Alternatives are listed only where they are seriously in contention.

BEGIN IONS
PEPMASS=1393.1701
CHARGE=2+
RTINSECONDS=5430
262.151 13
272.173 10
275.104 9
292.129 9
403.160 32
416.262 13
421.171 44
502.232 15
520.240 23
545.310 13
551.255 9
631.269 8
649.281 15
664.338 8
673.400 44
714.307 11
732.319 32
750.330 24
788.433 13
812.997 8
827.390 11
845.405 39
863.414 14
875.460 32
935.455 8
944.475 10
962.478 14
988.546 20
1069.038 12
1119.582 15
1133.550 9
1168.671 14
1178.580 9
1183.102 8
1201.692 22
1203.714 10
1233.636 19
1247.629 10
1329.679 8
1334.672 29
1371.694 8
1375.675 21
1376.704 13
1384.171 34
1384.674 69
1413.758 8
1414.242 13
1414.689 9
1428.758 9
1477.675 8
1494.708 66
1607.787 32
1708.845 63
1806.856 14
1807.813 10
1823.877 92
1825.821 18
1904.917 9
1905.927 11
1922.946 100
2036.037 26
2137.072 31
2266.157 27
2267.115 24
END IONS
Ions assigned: y16 at 1922.95, y15 at 1823.88, precursor-NH3(2+) at 1384.67, y12 at 1494.71, y14 at 1708.85, b3 at 421.17, y5 at 673.40, b7-H2O at 845.41, precursor-H2O(2+) at 1384.17, b6-H2O at 732.32, y13 at 1607.79, y7 at 875.46, b3-H2O at 403.16, y18 at 2137.07, y11 at 1334.67, y17 at 2036.04, b6 at 750.33, b4 at 520.24, y8 at 988.55, y10 at 1233.64, b5 at 649.28, y9 at 1119.58, b4-H2O at 502.23, y15-NH3 at 1806.86, b8 at 962.48, b7 at 863.41, y6 at 788.43, y3 at 416.26, y4 at 545.31, y18(2+) at 1069.04, y16-NH3 at 1905.93, b8-H2O at 944.48, int(YQ) at 292.13, b10 at 1178.58, b2-H2O at 275.10, y16-H2O at 1904.92, y19(2+) at 1133.55, b5-H2O at 631.27, y12-NH3 at 1477.68, y20(2+) at 1183.10
Rank 1: EYQVETIVDTLC(cam)TNMLSDKEQLR
Estimated confidence: 99%
Elemental formula: C117H193N31O43S2
Monoisotopic mass: 2784.3310 Da
Intensity explained: 78%
Bond coverage: 18 of 22
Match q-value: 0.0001
Protein's organism: Homo sapiens
Observed mass: 2784.326 Da

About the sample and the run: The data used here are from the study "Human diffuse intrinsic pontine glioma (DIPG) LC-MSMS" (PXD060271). The sample was taken from Homo sapiens. Sample details: material: cells; extract: anti-Flag immunoprecipitation. The proteins underwent trypsin digestion. Data were collected with HCD fragmentation on Q Exactive HF.